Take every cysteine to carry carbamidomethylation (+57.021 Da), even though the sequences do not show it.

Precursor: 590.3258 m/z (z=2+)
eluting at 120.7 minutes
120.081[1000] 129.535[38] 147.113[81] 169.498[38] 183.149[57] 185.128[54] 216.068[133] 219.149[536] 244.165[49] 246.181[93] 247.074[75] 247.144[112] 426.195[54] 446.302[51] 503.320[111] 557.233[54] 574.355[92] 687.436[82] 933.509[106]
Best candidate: FVMDLAGSIVK
Estimated confidence: 0.99
Precursor mass error: +0.1 ppm
Share of listed intensity explained: 85%
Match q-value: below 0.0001
Taxon: Proteus mirabilis
Precursor neutral mass: 1178.637 Da
Peak assignments:
- imm. F, 120.08
- y1, 147.11
- int(LA), 185.13
- a2, 219.15
- y2, 246.18
- int(MD), 247.07
- b2, 247.14
- y4, 446.30
- y5, 503.32
- y6, 574.36
- y7, 687.44
- y9, 933.51

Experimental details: Species listed for the study: Candida albicans and Proteus mirabilis HI4320. Sample details: strain: HI4320; medium: KBM cell culture medium; treatment: none (unconditioned medium); time: 5 h. Digestion protease: trypsin. Mass spectrometer used: Q Exactive HF.